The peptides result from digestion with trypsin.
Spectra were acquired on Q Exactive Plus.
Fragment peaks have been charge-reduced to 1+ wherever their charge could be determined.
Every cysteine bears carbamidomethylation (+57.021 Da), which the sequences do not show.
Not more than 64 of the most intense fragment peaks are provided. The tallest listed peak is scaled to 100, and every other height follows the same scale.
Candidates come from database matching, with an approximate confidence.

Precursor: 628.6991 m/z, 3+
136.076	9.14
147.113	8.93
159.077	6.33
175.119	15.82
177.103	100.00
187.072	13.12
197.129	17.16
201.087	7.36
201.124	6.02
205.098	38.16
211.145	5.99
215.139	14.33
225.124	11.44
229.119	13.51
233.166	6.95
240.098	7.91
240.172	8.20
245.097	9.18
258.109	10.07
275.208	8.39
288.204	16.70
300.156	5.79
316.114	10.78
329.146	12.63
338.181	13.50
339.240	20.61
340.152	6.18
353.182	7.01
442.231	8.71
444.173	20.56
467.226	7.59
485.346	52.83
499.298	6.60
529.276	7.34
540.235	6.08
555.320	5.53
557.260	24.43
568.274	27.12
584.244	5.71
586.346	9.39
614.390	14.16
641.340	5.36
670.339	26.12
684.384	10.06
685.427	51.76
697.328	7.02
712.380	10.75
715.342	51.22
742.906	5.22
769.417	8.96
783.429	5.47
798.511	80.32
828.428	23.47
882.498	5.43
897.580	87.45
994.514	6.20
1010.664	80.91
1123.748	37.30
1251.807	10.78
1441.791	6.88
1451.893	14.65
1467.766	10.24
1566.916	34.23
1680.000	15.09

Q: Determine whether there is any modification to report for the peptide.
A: The answer is no.

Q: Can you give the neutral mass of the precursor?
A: The neutral mass is 1883.075 Da, from (m/z − 1.00728) × 3.

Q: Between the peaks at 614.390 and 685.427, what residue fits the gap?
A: The observed gap, 71.037, agrees with the residue mass of alanine (A), 71.037.

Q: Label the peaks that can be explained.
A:
147.113: y1
275.208: y2
485.346: y4
614.390: y5
685.427: y6
798.511: y7
897.580: y8
1010.664: y9
1123.748: y10
1251.807: y11
1451.893: y13
1566.916: y14
1680.000: y15
205.098: b2
177.103: a2
159.077: internal-DA-CO
187.072: internal-DA
201.087: internal-AE
201.124: internal-ID-CO
211.145: internal-PL
229.119: internal-ID
240.098: internal-EQ-H2O
258.109: internal-EQ
300.156: internal-IDA
316.114: internal-DAE
329.146: internal-AEQ
339.240: internal-PLK
442.231: internal-AEQL
444.173: internal-DAEQ

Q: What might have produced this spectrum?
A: GFIDAEQLLVLAEPLKK
ID confidence: 0.99
Lower-ranked matches: n/a

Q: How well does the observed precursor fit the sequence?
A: The m/z should be 628.6995 in theory, so the error is -0.7 ppm.

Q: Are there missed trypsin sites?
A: The chain stayed uncut after K16, which makes 1.

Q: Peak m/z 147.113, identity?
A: Assignment for m/z 147.113: y1, i.e. the last residue (K), charge 1+.

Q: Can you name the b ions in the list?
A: b2.